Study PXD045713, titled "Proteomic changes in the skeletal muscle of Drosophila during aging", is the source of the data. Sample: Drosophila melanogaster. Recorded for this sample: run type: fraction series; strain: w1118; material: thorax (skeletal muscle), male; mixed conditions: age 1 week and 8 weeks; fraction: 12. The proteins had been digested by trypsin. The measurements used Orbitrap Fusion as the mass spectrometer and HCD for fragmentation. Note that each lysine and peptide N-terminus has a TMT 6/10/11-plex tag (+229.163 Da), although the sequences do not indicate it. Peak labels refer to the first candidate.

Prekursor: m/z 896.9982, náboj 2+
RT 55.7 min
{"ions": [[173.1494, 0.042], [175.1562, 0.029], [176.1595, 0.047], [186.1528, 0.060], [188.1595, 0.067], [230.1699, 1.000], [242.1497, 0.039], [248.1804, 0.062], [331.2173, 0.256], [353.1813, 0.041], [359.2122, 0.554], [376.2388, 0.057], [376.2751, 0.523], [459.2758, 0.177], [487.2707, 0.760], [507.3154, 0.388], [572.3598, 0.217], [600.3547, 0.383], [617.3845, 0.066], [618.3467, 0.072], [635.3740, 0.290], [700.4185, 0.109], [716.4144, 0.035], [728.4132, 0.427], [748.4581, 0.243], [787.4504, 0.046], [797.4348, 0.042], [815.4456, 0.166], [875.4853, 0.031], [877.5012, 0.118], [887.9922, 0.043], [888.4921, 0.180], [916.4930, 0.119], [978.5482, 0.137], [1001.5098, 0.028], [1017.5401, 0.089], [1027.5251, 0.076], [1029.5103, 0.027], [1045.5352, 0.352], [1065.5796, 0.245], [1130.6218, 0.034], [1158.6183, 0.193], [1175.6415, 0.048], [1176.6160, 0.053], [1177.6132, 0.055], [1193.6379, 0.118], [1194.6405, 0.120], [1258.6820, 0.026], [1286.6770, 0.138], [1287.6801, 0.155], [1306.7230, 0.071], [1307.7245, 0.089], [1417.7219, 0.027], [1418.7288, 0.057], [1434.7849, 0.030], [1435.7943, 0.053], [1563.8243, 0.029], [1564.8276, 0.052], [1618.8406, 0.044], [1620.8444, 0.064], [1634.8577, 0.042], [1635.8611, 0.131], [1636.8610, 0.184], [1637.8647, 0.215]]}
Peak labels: 376.2751 y1; 507.3154 y2; 635.3740 y3; 748.4581 y4; 877.5012 y5; 978.5482 y6; 1065.5796 y7; 1193.6379 y8; 1306.7230 y9; 1434.7849 y10; 359.2122 b1; 487.2707 b2; 600.3547 b3; 728.4132 b4; 815.4456 b5; 916.4930 b6; 1045.5352 b7; 1158.6183 b8; 1286.6770 b9; 1417.7219 b10; 618.3467 y3-NH3; 1176.6160 y8-NH3; 797.4348 b5-H2O; 1027.5251 b7-H2O; 331.2173 a1; 459.2758 a2; 572.3598 a3; 700.4185 a4; 787.4504 a5; 888.4921 a6; 1017.5401 a7; 1130.6218 a8; 1258.6820 a9; 887.9922 parent-H2O^2; 242.1497 int. QL; 230.1699 cleaved tag; 1177.6132 y8-NH3 M+1; 1194.6405 y8 M+1; 1287.6801 b9 M+1; 1307.7245 y9 M+1
Top hit: EQLQSTELQMK
Reliability: 99%
Mods: only the fixed ones
Calculated monoisotopic mass: 1791.9806 Da
Mass error: +0.7 ppm
Matched intensity: 84%
Bonds covered: 10 of 10
Protein's organism: Drosophila melanogaster
Stretches of unproven order: none